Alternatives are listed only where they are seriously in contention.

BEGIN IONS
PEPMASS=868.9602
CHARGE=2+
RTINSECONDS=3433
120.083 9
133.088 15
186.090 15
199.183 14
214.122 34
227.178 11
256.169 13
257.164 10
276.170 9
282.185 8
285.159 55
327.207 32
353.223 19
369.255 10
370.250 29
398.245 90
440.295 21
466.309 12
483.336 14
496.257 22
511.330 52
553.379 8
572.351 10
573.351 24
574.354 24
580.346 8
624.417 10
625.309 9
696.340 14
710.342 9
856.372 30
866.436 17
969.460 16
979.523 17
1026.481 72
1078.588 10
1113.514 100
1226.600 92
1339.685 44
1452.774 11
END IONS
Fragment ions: [(276.170, "y2 +TR"), (496.257, "y4 +GY"), (696.340, "y6 +AE"), (856.372, "y7 +C(cam)"), (969.460, "y8 +L"), (1026.481, "y9 +G"), (1113.514, "y10 +S"), (1226.600, "y11 +L"), (1339.685, "y12 +I"), (1452.774, "y13 +L"), (214.122, "b3 +AAA"), (285.159, "b4 +A"), (398.245, "b5 +L"), (511.330, "b6 +I"), (624.417, "b7 +L"), (257.164, "a4"), (370.250, "a5"), (483.336, "a6"), (199.183, "int LI-CO"), (227.178, "int LI"), (256.169, "int AAL"), (327.207, "int AAAL"), (369.255, "int AALI")]
ID: AAAALILSGLC(cam)AEGYTR
Match confidence: fairly confident
Theoretical neutral mass: 1735.8927 Da
Precursor mass error: +7.6 ppm
Matched intensity: 77%
Organism: Carnobacterium maltaromaticum
Precursor neutral mass: 1735.906 Da
Stretches of unproven order: A12-E13, G14-Y15, T16-R17
Probably mixed in: ANLNNMVIGVTEGFEK, 2+, precursor 868.45. Ions: b2 186.090, y6 710.342, y8 866.436, y9 979.523, y10 1078.588

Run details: Digestion: trypsin. Instrument used: Q Exactive HF-X. Fragmentation used: HCD.